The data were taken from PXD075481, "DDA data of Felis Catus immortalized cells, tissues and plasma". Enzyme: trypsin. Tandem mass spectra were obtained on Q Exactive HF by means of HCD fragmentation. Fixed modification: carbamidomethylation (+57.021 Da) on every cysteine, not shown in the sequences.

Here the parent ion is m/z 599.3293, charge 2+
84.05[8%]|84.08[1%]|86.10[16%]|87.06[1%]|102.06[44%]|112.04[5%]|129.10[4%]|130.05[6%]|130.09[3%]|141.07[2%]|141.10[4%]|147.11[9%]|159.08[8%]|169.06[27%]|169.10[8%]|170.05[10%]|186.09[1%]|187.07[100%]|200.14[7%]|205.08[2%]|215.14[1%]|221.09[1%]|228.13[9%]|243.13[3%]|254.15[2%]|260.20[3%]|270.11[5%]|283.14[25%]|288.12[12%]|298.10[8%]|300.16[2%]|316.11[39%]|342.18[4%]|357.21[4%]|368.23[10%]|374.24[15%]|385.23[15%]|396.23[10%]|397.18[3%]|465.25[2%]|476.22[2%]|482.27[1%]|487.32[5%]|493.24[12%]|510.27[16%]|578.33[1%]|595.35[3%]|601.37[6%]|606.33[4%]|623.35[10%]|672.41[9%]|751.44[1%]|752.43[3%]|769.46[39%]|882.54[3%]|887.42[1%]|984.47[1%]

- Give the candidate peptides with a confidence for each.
  [+42.0106]-SGELPANINIK
Estimated confidence: 99%

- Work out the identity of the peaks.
  imm. E-H2O 84.05 | imm. K-NH3 84.08 | imm. L/I 86.10 | imm. N 87.06 | a1 102.06 | y1-H2O 129.10 | b1 130.05 | y1-NH3 130.09 | int. PA-CO 141.10 | y1 147.11 | a2 159.08 | b2-H2O 169.06 | int. PA 169.10 | int. AN 186.09 | b2 187.07 | int. NI-CO 200.14 | int. EL-CO 215.14 | int. NI 228.13 | int. EL 243.13 | y2 260.20 | int. PAN 283.14 | a3 288.12 | b3-H2O 298.10 | b3 316.11 | int. NIN 342.18 | y3-NH3 357.21 | y3 374.24 | y7++ 385.23 | int. LPAN 396.23 | y4 487.32 | int. PANIN 510.27 | y5 601.37 | int. PANINI 623.35 | y6 672.41 | y7-NH3 752.43 | y7 769.46 | y8 882.54

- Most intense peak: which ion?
  m/z: 187.07 | Ion: b2 | Description: the first 2 residues (SG), charge 1+

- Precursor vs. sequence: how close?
  From the calculated m/z, 599.3273, an error of +3.3 ppm follows.

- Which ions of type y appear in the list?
  y1, y2, y3, y4, y5, y6, y7 and y8.